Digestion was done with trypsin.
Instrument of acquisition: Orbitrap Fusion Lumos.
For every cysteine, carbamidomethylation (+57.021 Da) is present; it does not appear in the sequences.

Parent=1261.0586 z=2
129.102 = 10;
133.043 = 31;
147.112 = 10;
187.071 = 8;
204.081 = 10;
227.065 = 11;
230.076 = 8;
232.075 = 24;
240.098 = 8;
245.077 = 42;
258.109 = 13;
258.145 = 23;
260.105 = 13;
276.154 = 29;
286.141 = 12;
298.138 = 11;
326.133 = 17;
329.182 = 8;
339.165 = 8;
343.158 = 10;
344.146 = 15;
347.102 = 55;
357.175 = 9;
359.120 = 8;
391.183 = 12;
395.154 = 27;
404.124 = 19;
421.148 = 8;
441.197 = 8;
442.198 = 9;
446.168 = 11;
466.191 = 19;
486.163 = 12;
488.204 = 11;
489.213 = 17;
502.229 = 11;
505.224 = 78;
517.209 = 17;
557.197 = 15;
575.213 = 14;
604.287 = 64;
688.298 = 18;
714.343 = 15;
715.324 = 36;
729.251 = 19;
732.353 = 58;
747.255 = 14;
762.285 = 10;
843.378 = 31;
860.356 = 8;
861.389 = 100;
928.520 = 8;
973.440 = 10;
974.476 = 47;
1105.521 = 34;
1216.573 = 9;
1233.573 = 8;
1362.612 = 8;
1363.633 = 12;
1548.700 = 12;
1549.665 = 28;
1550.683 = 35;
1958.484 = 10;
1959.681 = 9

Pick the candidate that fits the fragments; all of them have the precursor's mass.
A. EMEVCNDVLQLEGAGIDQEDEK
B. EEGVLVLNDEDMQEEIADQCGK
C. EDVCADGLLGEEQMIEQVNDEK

C

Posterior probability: 99%
Peak labels: [(129.102, "y1-H2O"), (133.043, "C(cam) immonium"), (147.112, "y1"), (187.071, "int AD"), (204.081, "int CA-CO"), (227.065, "b2-H2O"), (230.076, "int ND"), (232.075, "int CA"), (240.098, "int EQ-H2O"), (245.077, "b2"), (258.109, "int EQ"), (258.145, "y2-H2O"), (260.105, "int VC"), (276.154, "y2"), (286.141, "int DGL"), (326.133, "b3-H2O"), (339.165, "int EQV-H2O"), (344.146, "b3"), (347.102, "int CAD"), (357.175, "int EQV"), (359.120, "int NDE"), (391.183, "y3"), (404.124, "int CADG"), (446.168, "int DVCA"), (486.163, "b4-H2O"), (488.204, "y4-NH3"), (502.229, "int EQMI"), (505.224, "y4"), (557.197, "b5-H2O"), (575.213, "b5"), (604.287, "y5"), (714.343, "y6-H2O"), (715.324, "y6-NH3"), (729.251, "b7-H2O"), (732.353, "y6"), (747.255, "b7"), (843.378, "y7-H2O"), (860.356, "b8"), (861.389, "y7"), (973.440, "b9"), (974.476, "y8"), (1105.521, "y9"), (1216.573, "y10-NH3"), (1233.573, "y10"), (1362.612, "y11"), (1548.700, "y13")]